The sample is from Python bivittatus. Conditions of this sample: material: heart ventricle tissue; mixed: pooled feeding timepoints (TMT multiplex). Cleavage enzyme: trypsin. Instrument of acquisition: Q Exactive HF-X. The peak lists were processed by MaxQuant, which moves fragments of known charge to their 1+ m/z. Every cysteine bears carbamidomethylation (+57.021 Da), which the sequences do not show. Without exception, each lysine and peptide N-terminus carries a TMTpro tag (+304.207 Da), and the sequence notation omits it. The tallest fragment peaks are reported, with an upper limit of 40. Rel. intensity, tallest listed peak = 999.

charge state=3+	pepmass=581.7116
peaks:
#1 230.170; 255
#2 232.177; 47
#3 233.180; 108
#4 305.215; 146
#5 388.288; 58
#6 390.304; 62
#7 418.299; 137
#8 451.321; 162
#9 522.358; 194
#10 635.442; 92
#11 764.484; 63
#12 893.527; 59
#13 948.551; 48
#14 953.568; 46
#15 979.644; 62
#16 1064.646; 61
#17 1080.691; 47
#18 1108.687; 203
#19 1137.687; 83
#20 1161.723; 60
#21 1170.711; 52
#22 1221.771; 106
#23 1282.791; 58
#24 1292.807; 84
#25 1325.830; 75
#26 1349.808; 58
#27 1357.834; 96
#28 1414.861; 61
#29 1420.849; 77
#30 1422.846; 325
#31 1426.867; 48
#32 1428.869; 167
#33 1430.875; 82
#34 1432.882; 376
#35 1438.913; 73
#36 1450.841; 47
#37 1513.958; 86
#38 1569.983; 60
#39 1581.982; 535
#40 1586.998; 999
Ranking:
1. LKEEIAK - 90%
2. LKEELAK - 10%
Mods: only the fixed ones
Chemical formula: C61[13C]21H142N12[15N]6O21
Bond coverage: 6 of 6
Order not shown by the fragments: none
What each peak is under the best match:
m/z 305.22: cleaved tag
m/z 390.30: a1
m/z 418.30: b1
m/z 451.32: y1
m/z 522.36: y2
m/z 635.44: y3
m/z 764.48: y4
m/z 893.53: y5
m/z 979.64: b3
m/z 1080.69: a4
m/z 1108.69: b4
m/z 1221.77: b5
m/z 1292.81: b6
m/z 1325.83: y6